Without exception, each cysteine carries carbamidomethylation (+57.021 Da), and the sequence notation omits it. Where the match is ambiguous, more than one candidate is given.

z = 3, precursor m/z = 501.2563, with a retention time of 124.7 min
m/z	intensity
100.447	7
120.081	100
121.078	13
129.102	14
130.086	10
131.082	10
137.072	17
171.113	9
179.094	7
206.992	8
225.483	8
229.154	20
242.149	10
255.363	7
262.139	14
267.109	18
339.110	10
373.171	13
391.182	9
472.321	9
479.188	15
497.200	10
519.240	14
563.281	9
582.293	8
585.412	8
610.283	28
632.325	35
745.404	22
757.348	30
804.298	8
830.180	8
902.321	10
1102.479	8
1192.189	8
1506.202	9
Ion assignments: y2 = 262.139, y3 = 391.182, y4 = 519.240, y5 = 632.325, y6 = 745.404, b2 = 267.109, b4 = 497.200, b5 = 610.283, b6 = 757.348, y1-H2O = 129.102, y1-NH3 = 130.086, y3-H2O = 373.171, b4-H2O = 479.188, internal LQ = 242.149, F immonium = 120.081
ID: EHTELFLLQEDK (99%)
PTMs: none
Calculated monoisotopic mass: 1500.7460 Da
Mass error: +0.7 ppm
Explained intensity: 63%
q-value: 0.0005
Protein's organism: Physcomitrium patens

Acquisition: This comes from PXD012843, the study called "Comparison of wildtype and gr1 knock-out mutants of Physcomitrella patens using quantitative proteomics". The sample comes from Physcomitrium patens. Recorded for this sample: material: protonema; treatment: high light; time: 1 h; mixed genotypes: wild type background (plastid roGFP2 sensor line) and gr1 knockout. Protease for the digest: trypsin. Peptides were fragmented with HCD and the spectra were recorded on Q Exactive.